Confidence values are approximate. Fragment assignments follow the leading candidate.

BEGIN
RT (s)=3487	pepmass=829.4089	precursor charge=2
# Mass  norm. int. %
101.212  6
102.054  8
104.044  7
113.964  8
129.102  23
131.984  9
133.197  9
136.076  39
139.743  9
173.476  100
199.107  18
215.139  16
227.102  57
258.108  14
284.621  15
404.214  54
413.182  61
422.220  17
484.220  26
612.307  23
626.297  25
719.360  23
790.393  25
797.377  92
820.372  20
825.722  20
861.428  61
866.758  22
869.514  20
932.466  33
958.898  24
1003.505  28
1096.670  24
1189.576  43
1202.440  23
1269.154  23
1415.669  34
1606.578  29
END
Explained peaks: E immonium (102.054), internal EP-CO (199.107), a2 (215.139), internal EP (227.102), y2-H2O (258.108), y3 (404.214), internal PEW (413.182), y8-H2O(2+) (422.220), internal PEWA (484.220), y6 (719.360), y7 (790.393), b7 (797.377), y8 (861.428), y9 (932.466), y10 (1003.505), y11 (1189.576), y13 (1415.669)
What it could be:
  LEPEWAAAASEVKEQ 99%
Formula: C73H112N18O26
Monoisotopic mass: 1656.7995 Da
Precursor error: +2.2 ppm
Bonds covered: 8 of 14
Source protein: Protein disulfide-isomerase A6 (PDIA6, Q15084)
Protein positions: 196-210
Species: Homo sapiens
Precursor neutral mass: 1656.803 Da
Order not shown by the fragments: L1-E2, P3-E4, S10-V12, K13-Q15

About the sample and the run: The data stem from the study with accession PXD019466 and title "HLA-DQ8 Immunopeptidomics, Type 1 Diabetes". The origin of the sample is Homo sapiens. Peptides presented by HLA-DQ8 were immunopurified from one EBV-transformed B lymphoblastoid cell line to identify linear, spliced and modified peptides. The design is a single sample split into HPLC fractions, with no comparison between conditions. Conditions of this sample: material: B lymphoblastoid cells (EBV-transformed), HLA-DQ8 immunopurified peptides; extract: anti-HLA-DQ immunoaffinity, acid elution. Keep in mind that nobody digested this sample with a protease before measuring it. Spectra from Orbitrap Fusion.